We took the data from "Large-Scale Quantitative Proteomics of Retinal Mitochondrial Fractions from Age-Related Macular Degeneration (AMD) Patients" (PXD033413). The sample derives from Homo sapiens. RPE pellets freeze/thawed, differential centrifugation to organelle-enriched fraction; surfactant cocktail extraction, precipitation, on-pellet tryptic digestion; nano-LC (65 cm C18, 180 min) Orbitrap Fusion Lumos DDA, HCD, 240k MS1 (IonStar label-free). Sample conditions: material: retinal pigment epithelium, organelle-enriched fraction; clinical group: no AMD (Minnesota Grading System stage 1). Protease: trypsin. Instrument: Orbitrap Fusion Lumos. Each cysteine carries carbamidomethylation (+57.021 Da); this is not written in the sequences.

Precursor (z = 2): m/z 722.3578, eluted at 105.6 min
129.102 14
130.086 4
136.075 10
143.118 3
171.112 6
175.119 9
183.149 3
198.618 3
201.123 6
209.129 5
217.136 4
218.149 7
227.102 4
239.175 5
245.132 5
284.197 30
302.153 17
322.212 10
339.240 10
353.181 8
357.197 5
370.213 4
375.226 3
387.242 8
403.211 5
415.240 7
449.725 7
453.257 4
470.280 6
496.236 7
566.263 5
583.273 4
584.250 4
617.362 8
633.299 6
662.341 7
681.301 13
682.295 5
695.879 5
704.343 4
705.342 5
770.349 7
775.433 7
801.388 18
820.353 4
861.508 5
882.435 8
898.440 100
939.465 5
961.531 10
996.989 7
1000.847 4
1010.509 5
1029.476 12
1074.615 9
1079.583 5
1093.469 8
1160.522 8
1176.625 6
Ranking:
1. LGLMMPPAHYDAK - 99%
Calculated mass: 1442.7050 Da | Error: -2.8 ppm | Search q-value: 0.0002 | Protein's organism: Homo sapiens | Precursor neutral mass: 1442.701 Da | Peptide ends: one end was not made by the enzyme | Order taken from the database: L1-G2, Y10-D11, A12-K13
What each peak is: 218.149 y2 +AK; 496.236 y4 +YD; 633.299 y5 +H; 704.343 y6 +A; 801.388 y7 +P; 898.440 y8 +P; 449.725 y8++; 1029.476 y9 +M; 1160.522 y10 +M; 171.112 b2 +LG; 284.197 b3 +L; 415.240 b4 +M; 129.102 y1-H2O; 130.086 y1-NH3; 201.123 y2-NH3; 143.118 a2; 387.242 a4; 217.136 internal LM-CO; 245.132 internal LM; 302.153 internal GLM; 403.211 internal PPAH; 681.301 internal PPAHYD; 136.075 Imm-Y